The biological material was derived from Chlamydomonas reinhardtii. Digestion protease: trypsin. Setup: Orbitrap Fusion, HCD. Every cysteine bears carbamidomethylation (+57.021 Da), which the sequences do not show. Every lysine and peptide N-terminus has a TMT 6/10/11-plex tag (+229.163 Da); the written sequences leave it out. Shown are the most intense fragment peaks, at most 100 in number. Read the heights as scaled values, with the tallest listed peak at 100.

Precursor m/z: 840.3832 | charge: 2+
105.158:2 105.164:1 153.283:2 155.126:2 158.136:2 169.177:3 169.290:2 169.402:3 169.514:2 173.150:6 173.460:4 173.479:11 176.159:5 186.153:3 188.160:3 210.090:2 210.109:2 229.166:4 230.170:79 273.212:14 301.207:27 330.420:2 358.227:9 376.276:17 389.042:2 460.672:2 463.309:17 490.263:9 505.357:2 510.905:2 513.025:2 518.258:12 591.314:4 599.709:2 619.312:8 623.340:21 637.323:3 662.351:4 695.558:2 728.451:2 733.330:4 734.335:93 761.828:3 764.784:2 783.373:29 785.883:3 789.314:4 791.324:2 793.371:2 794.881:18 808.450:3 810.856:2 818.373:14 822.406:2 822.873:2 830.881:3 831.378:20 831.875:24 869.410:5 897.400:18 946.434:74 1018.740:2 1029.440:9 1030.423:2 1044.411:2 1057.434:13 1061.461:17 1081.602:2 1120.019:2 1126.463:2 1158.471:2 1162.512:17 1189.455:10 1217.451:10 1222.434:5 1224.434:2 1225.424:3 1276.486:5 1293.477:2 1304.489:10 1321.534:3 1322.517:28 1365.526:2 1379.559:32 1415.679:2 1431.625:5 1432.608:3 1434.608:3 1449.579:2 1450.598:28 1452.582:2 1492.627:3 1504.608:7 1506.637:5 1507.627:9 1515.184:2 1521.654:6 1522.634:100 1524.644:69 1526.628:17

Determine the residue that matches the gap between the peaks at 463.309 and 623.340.
A gap of 160.031 fits cysteine (C) with carbamidomethylation, residue mass 160.031.

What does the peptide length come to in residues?
The peptide is 10 residues long.

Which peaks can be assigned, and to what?
376.28 y1 +K
463.31 y2 +S
623.34 y3 +C
783.37 y4 +C
946.43 y5 +Y
1061.46 y6 +D
1162.51 y7 +T
1379.56 y9 +GC
301.21 b1 +A
358.23 b2 +G
518.26 b3 +C
619.31 b4 +T
734.34 b5 +D
897.40 b6 +Y
1057.43 b7 +C
1217.45 b8 +C
1304.49 b9 +S
273.21 a1
490.26 a3
591.31 a4
869.41 a6
1029.44 a7
831.38 precursor-H2O^2
831.88 precursor-NH3^2
230.17 tag ion

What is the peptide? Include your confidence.
* AGCTDYCCSK 0.99

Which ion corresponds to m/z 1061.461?
The ion observed at m/z 1061.461 is y6. It represents the last 6 residues (DYCCSK), charge 1+.

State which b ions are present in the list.
b1, b2, b3, b4, b5, b6, b7, b8 and b9.

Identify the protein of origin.
Pherophorin-C2 protein (Q3HTK5), residues 65 to 74; it is shared, with other genes numbering 1.